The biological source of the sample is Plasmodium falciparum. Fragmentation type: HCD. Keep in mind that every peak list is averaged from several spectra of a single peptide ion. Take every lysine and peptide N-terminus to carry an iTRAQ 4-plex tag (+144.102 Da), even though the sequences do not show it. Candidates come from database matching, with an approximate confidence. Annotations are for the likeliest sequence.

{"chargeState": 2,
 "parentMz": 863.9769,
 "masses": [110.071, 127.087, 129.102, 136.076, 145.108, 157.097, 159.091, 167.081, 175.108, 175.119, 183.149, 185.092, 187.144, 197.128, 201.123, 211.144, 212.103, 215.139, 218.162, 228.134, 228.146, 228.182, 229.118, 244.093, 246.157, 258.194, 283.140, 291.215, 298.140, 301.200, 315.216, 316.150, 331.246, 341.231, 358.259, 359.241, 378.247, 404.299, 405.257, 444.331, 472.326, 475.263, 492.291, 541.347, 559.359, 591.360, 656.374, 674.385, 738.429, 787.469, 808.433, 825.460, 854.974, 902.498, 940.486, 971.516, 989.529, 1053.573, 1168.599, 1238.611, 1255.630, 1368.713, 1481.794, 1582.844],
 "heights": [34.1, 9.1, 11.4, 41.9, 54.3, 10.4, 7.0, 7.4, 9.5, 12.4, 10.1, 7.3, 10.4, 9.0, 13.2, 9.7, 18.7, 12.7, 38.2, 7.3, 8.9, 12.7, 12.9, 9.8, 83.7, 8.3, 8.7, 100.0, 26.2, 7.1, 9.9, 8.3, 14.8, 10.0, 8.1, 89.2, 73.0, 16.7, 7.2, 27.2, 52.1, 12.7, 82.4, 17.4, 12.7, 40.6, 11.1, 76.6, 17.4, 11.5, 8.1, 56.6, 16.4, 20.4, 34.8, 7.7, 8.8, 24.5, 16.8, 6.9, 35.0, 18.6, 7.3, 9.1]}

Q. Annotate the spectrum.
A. 291.215 [y1], 378.247 [y2], 492.291 [y3], 591.360 [y4], 738.429 [y5], 825.460 [y6], 940.486 [y7], 1053.573 [y8], 1168.599 [y9], 1255.630 [y10], 1368.713 [y11], 1481.794 [y12], 246.157 [b1], 359.241 [b2], 472.326 [b3], 559.359 [b4], 674.385 [b5], 787.469 [b6], 902.498 [b7], 989.529 [b8], 475.263 [y3-NH3], 808.433 [y6-NH3], 1238.611 [y10-NH3], 341.231 [b2-H2O], 541.347 [b4-H2O], 656.374 [b5-H2O], 971.516 [b8-H2O], 218.162 [a1], 331.246 [a2], 444.331 [a3], 854.974 [precursor-H2O++], 201.123 [internal LS], 229.118 [internal DI], 298.140 [internal LSD-H2O], 316.150 [internal LSD], 145.108 [intact tag]

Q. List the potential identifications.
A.
- TILSDIDSFVNSK, confident

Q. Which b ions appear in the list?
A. b1, b2, b3, b4, b5, b6, b7 and b8.

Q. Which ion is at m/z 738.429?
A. m/z 738.429 is identified as y5, representing the last 5 residues (FVNSK), charge 1+.